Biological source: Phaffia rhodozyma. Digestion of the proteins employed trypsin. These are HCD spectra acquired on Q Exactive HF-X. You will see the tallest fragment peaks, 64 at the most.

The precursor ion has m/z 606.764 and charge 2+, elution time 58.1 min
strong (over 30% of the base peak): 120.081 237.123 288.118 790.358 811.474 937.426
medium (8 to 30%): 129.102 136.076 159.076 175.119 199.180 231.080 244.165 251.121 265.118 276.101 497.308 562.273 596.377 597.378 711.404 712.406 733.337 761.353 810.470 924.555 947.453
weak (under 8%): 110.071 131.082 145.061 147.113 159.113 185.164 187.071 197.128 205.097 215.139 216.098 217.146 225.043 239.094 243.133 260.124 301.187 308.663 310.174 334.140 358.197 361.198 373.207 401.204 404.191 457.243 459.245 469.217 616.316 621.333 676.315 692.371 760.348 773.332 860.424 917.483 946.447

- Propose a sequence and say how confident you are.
  SGMFGGNSNWR
Reliability: 0.99
Runners-up: nothing close

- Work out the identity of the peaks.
  175.119,y1
361.198,y2
562.273,y4
676.315,y5
733.337,y6
790.358,y7
937.426,y8
469.217,y8++
145.061,b2
276.101,b3
773.332,y7-NH3
120.081,immonium F
Probably mixed in: TGEIVDVPVGPK [z=2] - y1 147.113, b2 159.076, y2 244.165, b3 288.118, y3 301.187, b4 401.204, y5 497.308, y6 596.377, y7 711.404, y8 810.470